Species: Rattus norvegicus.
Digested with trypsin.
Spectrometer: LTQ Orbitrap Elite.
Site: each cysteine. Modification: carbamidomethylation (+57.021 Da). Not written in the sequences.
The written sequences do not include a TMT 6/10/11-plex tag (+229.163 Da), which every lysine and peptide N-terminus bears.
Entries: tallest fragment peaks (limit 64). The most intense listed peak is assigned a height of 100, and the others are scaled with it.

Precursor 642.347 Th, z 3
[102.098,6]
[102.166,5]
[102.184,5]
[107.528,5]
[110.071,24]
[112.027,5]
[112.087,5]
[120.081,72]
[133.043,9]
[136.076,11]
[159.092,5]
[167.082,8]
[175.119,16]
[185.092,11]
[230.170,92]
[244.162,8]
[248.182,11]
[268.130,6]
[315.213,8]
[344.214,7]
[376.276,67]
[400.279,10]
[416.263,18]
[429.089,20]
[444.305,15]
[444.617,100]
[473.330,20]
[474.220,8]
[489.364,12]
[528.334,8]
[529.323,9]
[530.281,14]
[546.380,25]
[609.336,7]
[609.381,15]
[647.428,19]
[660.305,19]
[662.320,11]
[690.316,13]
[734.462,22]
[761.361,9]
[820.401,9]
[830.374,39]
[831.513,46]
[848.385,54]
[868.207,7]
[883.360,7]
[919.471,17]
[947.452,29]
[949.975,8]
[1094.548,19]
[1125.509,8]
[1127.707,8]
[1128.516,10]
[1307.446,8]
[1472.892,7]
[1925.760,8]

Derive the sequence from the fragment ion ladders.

From precursor m/z 642.347 and charge 3+, the neutral mass comes to 1924.019 Da.

From a start of water plus a proton (19.018), the y ions read from the C-terminal end:
y1 376.276: +357.258 = K(+229.16)
y2 489.364: +113.088 = L/I
y3 546.380: +57.016 = G
y4 647.428: +101.048 = T
y5 734.462: +87.034 = S
y6 831.513: +97.051 = P
Subtract the last y ion from the whole peptide (MH+): 1093.51 = a gap, not read here

b series, read from the N-terminus, starting from a proton (1.007):
b 660.305: +659.298 = a gap, not read here
b 761.361: +101.056 = T
b 848.385: +87.024 = S
b 947.452: +99.067 = V

Given the precursor mass, the b ion at 947.452 and the y ion at 831.513 break bonds that are 147.07 apart: F

Putting the steps together: (659.298 Da)TSVFPSTGLK. This is not a full sequence. I and L are not distinguished.

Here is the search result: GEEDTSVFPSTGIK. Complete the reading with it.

659.298 Da is (tmt)-GEED, whose residues add up to 659.297.
The whole peptide comes to 1924.020 Da, against 1924.019 measured.

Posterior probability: 0.99
Fragment assignments: [(230.170, "intact tag"), (120.081, "Imm-F"), (376.276, "y1"), (848.385, "b6"), (831.513, "y6"), (830.374, "b6-H2O"), (947.452, "b7"), (546.380, "y3"), (734.462, "y5"), (660.305, "b4"), (647.428, "y4"), (416.263, "y6^2"), (489.364, "y2"), (185.092, "int PS"), (761.361, "b5"), (167.082, "int PS-H2O"), (315.213, "y4-H2O^2")]